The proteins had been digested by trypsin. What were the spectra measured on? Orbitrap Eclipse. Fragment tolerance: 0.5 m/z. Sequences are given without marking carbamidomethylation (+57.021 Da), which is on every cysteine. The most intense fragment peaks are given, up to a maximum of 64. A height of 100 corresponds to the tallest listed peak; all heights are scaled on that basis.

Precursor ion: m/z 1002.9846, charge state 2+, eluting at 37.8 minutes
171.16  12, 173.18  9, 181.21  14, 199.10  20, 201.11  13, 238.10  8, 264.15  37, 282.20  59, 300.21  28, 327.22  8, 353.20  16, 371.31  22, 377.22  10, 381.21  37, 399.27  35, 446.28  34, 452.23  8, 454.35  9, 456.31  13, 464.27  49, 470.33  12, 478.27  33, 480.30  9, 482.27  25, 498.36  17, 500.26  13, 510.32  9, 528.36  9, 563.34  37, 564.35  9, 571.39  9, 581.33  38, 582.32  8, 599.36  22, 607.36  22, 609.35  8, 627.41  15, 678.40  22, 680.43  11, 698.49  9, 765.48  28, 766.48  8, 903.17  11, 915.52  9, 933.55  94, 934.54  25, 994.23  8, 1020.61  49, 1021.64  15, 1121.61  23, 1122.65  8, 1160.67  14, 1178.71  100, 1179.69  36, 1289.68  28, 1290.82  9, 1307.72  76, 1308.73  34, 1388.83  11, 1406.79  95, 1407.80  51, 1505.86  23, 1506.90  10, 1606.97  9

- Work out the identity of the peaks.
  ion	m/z
a2	173.18
b2	201.11
a4	371.31
y3	377.22
b4-H2O	381.21
b4	399.27
y4	478.27
b5-H2O	482.27
b5	500.26
a6	571.39
b6-H2O	581.33
b6-H2O 13C	582.32
b6	599.36
y5	607.36
y6	678.40
b7-H2O	680.43
b7	698.49
y7	765.48
y7 13C	766.48
y18(2+)	903.17
y9-H2O	915.52
y9	933.55
y9 13C	934.54
precursor-H2O(2+)	994.23
y10	1020.61
y10 13C	1021.64
y11	1121.61
y11 13C	1122.65
y12-H2O	1160.67
y12	1178.71
y12 13C	1179.69
y13-H2O	1289.68
y13-H2O 13C	1290.82
y13	1307.72
y13 13C	1308.73
y14-H2O	1388.83
y14	1406.79
y14 13C	1407.80
y15	1505.86
y15 13C	1506.90
y16	1606.97

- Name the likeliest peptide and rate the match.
  EAPTTVVEGTSPASAETTEK (99%)

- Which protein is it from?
  Uncharacterized protein (TGME49_234270, S8GEH3), residues 1802 to 1821.

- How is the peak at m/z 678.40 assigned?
  m/z 678.40 represents y6, namely the last 6 residues (AETTEK), charge 1+.

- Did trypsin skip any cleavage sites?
  No missed sites.